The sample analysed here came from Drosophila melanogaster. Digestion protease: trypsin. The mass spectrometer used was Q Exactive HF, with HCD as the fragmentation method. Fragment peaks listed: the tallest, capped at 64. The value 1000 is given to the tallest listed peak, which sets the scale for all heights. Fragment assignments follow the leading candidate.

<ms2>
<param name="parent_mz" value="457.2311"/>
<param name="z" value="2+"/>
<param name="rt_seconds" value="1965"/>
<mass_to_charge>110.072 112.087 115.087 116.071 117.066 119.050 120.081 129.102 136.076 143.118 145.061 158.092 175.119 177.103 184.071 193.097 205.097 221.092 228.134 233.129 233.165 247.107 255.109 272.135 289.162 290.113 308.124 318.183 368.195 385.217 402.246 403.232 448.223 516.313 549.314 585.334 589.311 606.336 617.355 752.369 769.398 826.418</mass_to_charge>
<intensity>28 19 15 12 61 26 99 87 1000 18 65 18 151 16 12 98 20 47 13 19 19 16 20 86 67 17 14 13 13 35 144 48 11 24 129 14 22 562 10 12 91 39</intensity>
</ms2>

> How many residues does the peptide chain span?
8 residues in total.

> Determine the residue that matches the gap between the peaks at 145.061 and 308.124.
A difference of 163.063 is observed; it matches tyrosine (Y), residue mass 163.063.

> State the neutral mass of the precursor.
Multiplying (m/z − 1.00728) by 2 gives a neutral mass of 912.448 Da.

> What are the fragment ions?
mz,ion
136.08,imm(Y)
606.34,y5
175.12,y1
402.25,y3
549.31,y4
120.08,imm(F)
193.10,internal GY-CO
769.40,y6
272.14,y2-NH3
289.16,y2
145.06,b2
117.07,a2
221.09,internal GY
826.42,y7
385.22,y3-NH3
589.31,y5-NH3
205.10,internal GF
112.09,imm(R-NH3)
158.09,y1-NH3
290.11,b3-H2O
177.10,internal GF-CO
308.12,b3
228.13,internal IN
318.18,internal GFI
752.37,y6-NH3
448.22,precursor-H2O^2+

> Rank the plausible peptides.
SGYGFINR
Chance of being right: 0.99

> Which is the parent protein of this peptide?
Y-box protein (yps, O46173), residues 74 to 81.

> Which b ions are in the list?
b2 and b3.